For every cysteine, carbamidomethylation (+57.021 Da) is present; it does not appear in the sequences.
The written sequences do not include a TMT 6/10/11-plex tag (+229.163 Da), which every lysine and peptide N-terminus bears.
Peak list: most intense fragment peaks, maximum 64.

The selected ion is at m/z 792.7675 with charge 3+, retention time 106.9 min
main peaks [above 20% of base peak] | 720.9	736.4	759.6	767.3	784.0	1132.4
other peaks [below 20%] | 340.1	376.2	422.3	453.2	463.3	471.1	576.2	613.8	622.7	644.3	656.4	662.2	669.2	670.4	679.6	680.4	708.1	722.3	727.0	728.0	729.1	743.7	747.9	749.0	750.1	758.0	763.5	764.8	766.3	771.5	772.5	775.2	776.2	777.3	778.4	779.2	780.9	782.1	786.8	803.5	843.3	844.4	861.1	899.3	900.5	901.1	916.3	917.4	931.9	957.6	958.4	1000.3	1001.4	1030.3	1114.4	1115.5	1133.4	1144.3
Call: WDSLEGLLTCEPGLLSK
Confidence: probable, 90%
Molecular formula: C101[13C]8H176N22[15N]2O32S; Calculated mass: 2375.2812 Da; Error: -0.2 ppm; Protein: Ankyrin repeat domain-containing protein SOWAHC (Sowahc, Q8C0J6); Organism: Mus musculus; Order not fixed by the main ion series: W1-L7, L8-T9, C10-E11, P12-L14
Peak labels:
mz,ion
376.2,y1
422.3,y6(2+)
463.3,y2
576.2,y3
613.8,b9-H2O(2+)
767.3,b11(2+)
786.8,precursor-H2O(3+)
899.3,b6-H2O
901.1,b14(2+)
957.6,b15(2+)
1001.4,b16(2+)
1030.3,b7
1132.4,y8
1133.4,y8 isotope

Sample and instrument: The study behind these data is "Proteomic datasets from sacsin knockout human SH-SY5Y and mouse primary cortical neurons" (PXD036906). Species sampled: Mus musculus. Proteins were proteolysed with trypsin. Note that fragmentation was by CID. Fragment tolerance: 0.5 m/z.